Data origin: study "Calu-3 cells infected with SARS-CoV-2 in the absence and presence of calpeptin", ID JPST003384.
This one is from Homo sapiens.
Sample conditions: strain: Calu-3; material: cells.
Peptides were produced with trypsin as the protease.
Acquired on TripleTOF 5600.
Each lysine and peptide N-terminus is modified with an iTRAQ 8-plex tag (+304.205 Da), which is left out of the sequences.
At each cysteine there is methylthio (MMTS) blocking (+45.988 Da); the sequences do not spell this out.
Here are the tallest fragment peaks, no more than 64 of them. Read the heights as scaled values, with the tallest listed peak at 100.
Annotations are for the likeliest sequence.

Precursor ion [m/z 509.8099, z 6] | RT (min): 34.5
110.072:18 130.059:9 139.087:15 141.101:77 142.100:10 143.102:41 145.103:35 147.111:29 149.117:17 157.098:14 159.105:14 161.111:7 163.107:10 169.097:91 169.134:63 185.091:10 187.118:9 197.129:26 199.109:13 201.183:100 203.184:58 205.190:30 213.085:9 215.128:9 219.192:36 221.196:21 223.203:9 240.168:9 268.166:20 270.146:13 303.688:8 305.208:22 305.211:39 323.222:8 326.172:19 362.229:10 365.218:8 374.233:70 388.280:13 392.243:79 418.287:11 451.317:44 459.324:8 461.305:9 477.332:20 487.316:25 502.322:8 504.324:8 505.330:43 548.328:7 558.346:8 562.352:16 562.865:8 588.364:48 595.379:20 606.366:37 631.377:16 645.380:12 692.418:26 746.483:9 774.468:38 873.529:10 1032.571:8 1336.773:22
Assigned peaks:
mz,ion
451.317,y1
595.379,y3
692.418,y4
562.865,y5(2+)
392.243,b1
505.330,b2
606.366,b3
774.468,b5
873.529,b6
487.316,b2-18
588.364,b3-18
477.332,a2
268.166,internal-PAV
270.146,internal-TPA
326.172,internal-PVE
365.218,internal-PAVP
305.211,tag ion
Candidates: {"SLTPAVPVESKPDKPSGK": "near certain, 99%"}
Modified residues: only the fixed ones
Share of listed intensity explained: 32%
Bonds covered: 9 of 17
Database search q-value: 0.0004
Species: Homo sapiens
Precursor neutral mass: 3052.816 Da
Order not fixed by the main ion series: P4-A5, P7-D13, S16-G17